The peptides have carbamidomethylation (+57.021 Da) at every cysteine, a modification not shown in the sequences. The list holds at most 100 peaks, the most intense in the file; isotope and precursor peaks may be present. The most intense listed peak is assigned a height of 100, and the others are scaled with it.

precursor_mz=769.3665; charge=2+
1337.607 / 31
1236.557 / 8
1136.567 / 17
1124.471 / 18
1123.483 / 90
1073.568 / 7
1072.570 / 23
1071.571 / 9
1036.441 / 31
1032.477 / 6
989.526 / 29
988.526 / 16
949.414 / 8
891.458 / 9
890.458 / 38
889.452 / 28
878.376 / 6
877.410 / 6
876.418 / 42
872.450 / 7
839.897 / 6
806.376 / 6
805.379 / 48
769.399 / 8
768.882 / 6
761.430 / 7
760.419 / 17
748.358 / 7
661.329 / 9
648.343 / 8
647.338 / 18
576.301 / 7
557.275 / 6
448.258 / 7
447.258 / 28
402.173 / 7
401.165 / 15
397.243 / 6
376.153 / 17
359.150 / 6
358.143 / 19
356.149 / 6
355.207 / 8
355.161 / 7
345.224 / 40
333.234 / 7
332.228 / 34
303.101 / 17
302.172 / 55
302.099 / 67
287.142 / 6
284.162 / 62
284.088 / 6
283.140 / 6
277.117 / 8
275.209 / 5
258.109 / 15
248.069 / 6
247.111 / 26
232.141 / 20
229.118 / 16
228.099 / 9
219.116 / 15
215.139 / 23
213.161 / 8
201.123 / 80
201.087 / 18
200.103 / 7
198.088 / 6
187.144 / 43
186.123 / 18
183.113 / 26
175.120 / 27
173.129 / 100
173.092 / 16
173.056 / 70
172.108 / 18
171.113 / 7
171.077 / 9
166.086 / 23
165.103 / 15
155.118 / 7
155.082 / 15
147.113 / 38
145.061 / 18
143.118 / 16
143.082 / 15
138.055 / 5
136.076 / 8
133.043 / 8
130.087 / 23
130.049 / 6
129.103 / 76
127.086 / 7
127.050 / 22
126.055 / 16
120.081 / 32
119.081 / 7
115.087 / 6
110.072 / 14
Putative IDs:
1. TVTISCAGSSNDIGR, probability 99%
Molecular formula: C60H104N20O25S | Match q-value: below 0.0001
Ion assignments: 175.120 (y1), 232.141 (y2), 345.224 (y3), 661.329 (y6), 748.358 (y7), 805.379 (y8), 876.418 (y9), 1036.441 (y10), 1123.483 (y11), 1236.557 (y12), 1337.607 (y13), 201.123 (b2), 302.172 (b3), 877.410 (b9), 557.275 (y5-NH3), 183.113 (b2-H2O), 284.162 (b3-H2O), 397.243 (b4-H2O), 173.129 (a2), 133.043 (C(cam) immonium), 806.376 (y8 13C)

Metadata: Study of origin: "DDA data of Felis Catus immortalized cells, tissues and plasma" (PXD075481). Species sampled: Felis catus. Recorded for this sample: material: brain tissue; health: healthy. Enzymatic digestion was performed using trypsin. The mass spectrometer used was Q Exactive HF, with HCD as the fragmentation method.